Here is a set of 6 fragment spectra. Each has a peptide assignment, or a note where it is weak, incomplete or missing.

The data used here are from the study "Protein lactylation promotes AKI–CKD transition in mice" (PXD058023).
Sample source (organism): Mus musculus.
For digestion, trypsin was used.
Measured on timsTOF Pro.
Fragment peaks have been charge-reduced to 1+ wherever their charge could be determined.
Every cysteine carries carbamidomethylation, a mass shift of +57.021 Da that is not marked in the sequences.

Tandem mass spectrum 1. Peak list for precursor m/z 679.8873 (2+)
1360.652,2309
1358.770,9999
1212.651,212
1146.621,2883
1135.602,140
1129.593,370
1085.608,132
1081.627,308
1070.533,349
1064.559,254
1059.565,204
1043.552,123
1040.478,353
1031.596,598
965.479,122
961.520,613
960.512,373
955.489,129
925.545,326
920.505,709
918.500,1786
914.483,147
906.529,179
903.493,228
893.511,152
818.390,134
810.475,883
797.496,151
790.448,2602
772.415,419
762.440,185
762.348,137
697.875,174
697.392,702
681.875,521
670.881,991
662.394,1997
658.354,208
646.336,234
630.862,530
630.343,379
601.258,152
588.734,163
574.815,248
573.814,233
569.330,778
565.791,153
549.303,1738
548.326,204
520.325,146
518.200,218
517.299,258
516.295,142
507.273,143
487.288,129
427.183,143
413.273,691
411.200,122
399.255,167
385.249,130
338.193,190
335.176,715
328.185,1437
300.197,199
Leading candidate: VLDLQQIK[+86.0368]GMK
Conf.: probable, 90%
Competing matches: none
Bond coverage: 10 of 10; Measured neutral mass: 1357.760 Da; Residues the ladder does not order: none
Fragment matches:
y3	335.176
y4	549.303
y5	662.394
y6	790.448
y7	918.500
y8	1031.596
y8++	516.295
y9	1146.621
y9++	573.814
y10++	630.343
b3	328.185
b5	569.330
b6	697.392
b7	810.475
b9	1081.627
b10	1212.651
y9-NH3	1129.593
a3	300.197
prec-H2O++	670.881
prec	1358.770

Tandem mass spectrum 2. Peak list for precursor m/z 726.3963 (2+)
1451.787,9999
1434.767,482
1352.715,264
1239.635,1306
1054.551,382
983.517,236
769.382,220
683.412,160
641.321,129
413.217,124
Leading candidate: VLGQAK[+86.0368]QEVEHK
Conf.: probable, 90%
Competing matches: none
Bond coverage: 7 of 11; Measured neutral mass: 1450.778 Da; Residues the ladder does not order: G3-Q4, E8-V9, E10-K12
Fragment matches:
y3	413.217
y5	641.321
y6	769.382
y7	983.517
y8	1054.551
y10	1239.635
y11	1352.715
b6	683.412
prec	1451.787

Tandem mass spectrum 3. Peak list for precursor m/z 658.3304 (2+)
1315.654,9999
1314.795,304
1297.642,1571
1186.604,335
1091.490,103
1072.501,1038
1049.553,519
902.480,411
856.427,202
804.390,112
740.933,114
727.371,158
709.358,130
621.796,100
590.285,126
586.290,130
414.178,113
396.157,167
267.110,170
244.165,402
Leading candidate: EHFVK[+86.0368]ETDPK
Conf.: probable, 90%
Competing matches: none
Bond coverage: 6 of 9; Measured neutral mass: 1314.646 Da; Residues the ladder does not order: V4-K5, T7-D8, P9-K10
Fragment matches:
y2	244.165
y7	902.480
y8	1049.553
y9	1186.604
b2	267.110
b3	414.178
b5	727.371
b6	856.427
b8	1072.501
b5-H2O	709.358
prec	1315.654

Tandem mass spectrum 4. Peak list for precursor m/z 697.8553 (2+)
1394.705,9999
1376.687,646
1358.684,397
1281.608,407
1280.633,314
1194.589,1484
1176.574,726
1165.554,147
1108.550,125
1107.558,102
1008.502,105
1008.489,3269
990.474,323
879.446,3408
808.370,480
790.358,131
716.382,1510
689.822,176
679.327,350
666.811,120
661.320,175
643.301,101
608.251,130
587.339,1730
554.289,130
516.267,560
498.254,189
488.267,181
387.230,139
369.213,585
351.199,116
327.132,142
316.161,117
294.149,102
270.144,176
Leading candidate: LSSVEYEPK[+86.0368]EK
Conf.: probable, 90%
Competing matches: none
Bond coverage: 6 of 10; Measured neutral mass: 1393.696 Da; Cleavage: one end was not made by the enzyme; Residues the ladder does not order: L1-S2, P8-K11
Fragment matches:
y4	587.339
y5	716.382
y6	879.446
y7	1008.489
y8	1107.558
y9	1194.589
b5	516.267
b6	679.327
b7	808.370
y7-H2O	990.474
y9-H2O	1176.574
b3-H2O	270.144
b4-H2O	369.213
b5-H2O	498.254
b6-H2O	661.320
b7-H2O	790.358
prec	1394.705

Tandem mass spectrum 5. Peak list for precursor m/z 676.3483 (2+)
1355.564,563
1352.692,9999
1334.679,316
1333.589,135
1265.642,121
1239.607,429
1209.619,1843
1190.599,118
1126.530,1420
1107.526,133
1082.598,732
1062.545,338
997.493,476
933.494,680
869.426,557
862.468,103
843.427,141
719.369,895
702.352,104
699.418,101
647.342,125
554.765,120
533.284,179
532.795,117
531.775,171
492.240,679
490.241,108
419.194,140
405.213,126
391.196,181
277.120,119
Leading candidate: AAFEK[+86.0368]NISTER
Conf.: probable, 90%
Competing matches: none
Bond coverage: 6 of 10; Measured neutral mass: 1350.682 Da; Residues the ladder does not order: N6-I7, T9-R11
Fragment matches:
y3	405.213
y4	492.240
y6	719.369
y7	933.494
y8	1062.545
y8++	531.775
y9	1209.619
b4	419.194
y6-NH3	702.352
b7-NH3	843.427
a4	391.196

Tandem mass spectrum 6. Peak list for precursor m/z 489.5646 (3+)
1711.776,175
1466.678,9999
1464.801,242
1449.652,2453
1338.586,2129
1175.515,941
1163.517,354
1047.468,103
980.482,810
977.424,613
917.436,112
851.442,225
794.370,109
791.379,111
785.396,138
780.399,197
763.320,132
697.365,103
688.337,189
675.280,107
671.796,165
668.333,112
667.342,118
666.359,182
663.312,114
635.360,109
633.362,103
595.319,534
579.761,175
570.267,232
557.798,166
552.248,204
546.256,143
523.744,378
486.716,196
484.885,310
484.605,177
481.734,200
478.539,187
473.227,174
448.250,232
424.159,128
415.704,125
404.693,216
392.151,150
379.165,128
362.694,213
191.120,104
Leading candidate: KYEMMK[+86.0368]EHER
Conf.: favoured, 75%
Competing matches: something else - outside chance, 25%
Measured neutral mass: 1465.672 Da
Fragment matches:
y4	570.267
y7++	523.744
y8	1175.515
y9	1338.586
b4	552.248
b8	1163.517
prec	1466.678